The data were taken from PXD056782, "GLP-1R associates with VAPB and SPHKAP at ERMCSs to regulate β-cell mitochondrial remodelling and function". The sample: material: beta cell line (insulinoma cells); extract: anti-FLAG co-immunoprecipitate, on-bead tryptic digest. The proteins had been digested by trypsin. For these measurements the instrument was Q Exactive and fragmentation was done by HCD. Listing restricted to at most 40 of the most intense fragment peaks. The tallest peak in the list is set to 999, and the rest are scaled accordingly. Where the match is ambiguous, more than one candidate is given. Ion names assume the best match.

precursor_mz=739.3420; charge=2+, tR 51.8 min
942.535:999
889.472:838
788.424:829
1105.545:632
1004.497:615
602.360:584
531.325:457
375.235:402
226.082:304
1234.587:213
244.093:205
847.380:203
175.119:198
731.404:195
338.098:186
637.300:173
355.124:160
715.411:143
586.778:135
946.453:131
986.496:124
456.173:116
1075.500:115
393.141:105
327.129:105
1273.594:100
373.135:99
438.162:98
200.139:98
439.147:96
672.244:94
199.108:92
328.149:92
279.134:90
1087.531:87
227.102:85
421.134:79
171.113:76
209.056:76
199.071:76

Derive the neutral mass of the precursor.
The calculation (m/z − 1.00728) × 2 returns 1476.669 Da.

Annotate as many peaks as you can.
175.119 (y1), 375.235 (y3), 531.325 (y5), 602.360 (y6), 731.404 (y7), 788.424 (y8), 889.472 (y9), 1004.497 (y10), 1105.545 (y11), 1234.587 (y12), 244.093 (b2), 373.135 (b3), 986.496 (y10-H2O), 1087.531 (y11-H2O), 226.082 (b2-H2O), 355.124 (b3-H2O), 456.173 (b4-H2O), 672.244 (b6-H2O)

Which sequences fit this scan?
ENETDTGEAGVSLR - almost certain

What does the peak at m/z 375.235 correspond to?
You are looking at y3 at m/z 375.235, which corresponds to the last 3 residues (SLR), charge 1+.

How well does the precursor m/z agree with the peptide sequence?
theoretical_mz=739.3419; error=+0.1 ppm.